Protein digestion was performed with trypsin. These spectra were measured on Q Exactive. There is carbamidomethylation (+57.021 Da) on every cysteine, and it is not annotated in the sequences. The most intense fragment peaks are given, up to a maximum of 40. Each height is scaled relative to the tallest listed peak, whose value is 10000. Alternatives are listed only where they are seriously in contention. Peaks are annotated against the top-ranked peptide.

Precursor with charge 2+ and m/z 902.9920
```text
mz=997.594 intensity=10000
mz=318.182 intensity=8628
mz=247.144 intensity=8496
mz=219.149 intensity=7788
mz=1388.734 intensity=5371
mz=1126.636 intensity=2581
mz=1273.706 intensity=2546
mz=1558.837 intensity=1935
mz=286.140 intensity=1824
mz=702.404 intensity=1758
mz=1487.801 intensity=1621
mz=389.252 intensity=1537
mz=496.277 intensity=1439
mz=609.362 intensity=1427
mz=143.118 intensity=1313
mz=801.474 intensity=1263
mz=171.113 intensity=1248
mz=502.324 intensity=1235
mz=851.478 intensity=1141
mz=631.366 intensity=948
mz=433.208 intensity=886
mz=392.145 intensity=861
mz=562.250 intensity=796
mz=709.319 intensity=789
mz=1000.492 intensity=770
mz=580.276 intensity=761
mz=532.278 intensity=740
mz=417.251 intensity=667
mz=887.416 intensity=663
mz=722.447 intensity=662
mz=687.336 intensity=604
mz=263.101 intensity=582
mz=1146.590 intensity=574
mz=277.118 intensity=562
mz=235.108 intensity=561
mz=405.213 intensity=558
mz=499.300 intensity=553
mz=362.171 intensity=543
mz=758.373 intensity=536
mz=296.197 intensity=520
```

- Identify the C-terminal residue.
  Lysine (K)

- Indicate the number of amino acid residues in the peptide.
  It contains 16 residues.

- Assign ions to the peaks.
  143.118 is internal VA-CO, 171.113 is internal VA, 219.149 is a2, 235.108 is internal DF-CO, 247.144 is b2, 263.101 is internal DF, 277.118 is internal FE, 286.140 is internal AVD, 296.197 is internal PVV, 318.182 is b3, 362.171 is internal VDF, 389.252 is a4, 392.145 is internal DFE, 417.251 is b4, 433.208 is internal AVDF, 496.277 is internal PVVAE, 499.300 is y9 2+, 502.324 is y4, 532.278 is b5, 609.362 is internal PVVAEI, 631.366 is y5, 702.404 is y6, 801.474 is y7, 997.594 is y9, 1126.636 is y10, 1273.706 is y11, 1388.734 is y12, 1487.801 is y13, 1558.837 is y14

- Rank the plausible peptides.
  1. FVAVDFEPVVAEILEK	0.99

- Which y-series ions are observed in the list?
  y4, y5, y6, y7, y9, y10, y11, y12, y13 and y14.

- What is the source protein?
  tRNA sulfurtransferase (thiI, Q7N0J9), residues 239 to 254.

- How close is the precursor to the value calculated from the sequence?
  Theoretical m/z 902.9902; mass error +2.0 ppm.

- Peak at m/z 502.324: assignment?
  m/z 502.324 is identified as y4, representing the last 4 residues (ILEK), charge 1+.